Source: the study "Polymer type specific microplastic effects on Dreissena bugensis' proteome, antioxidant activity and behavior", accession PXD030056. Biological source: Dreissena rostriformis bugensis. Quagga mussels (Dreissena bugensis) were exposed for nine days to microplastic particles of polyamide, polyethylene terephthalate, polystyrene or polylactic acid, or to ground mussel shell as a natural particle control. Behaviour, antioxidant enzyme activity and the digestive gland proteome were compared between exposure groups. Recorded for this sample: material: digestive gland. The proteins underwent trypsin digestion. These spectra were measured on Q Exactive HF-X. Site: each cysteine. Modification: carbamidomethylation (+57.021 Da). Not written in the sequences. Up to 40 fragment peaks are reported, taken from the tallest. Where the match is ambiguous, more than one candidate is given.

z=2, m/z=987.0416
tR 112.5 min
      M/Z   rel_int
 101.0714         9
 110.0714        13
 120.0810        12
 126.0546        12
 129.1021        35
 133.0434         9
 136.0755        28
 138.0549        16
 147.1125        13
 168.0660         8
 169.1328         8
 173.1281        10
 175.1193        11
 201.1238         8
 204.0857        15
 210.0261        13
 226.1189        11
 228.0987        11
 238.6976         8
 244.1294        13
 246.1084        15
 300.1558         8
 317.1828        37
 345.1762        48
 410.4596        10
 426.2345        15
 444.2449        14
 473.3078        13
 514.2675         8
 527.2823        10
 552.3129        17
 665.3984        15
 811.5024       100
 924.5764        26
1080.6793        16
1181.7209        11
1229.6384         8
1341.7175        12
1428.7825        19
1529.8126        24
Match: TSGVVTSCTGVLPQLNVIK 0.99
Molecular formula: C85H149N23O28S
Calculated mass: 1972.0663 Da
Share of listed intensity explained: 69%
Identified fragments: 147.1125 = y1, 473.3078 = y4, 811.5024 = y7, 924.5764 = y8, 1080.6793 = y10, 1181.7209 = y11, 1428.7825 = y13, 246.1084 = b3, 345.1762 = b4, 444.2449 = b5, 129.1021 = y1-H2O, 228.0987 = b3-H2O, 426.2345 = b5-H2O, 527.2823 = b6-H2O, 317.1828 = a4, 173.1281 = int VT-CO, 201.1238 = int VT, 226.1189 = int PQ, 244.1294 = int SGV, 552.3129 = int PQLNV, 665.3984 = int PQLNVI, 101.0714 = immonium Q, 133.0434 = immonium C(cam)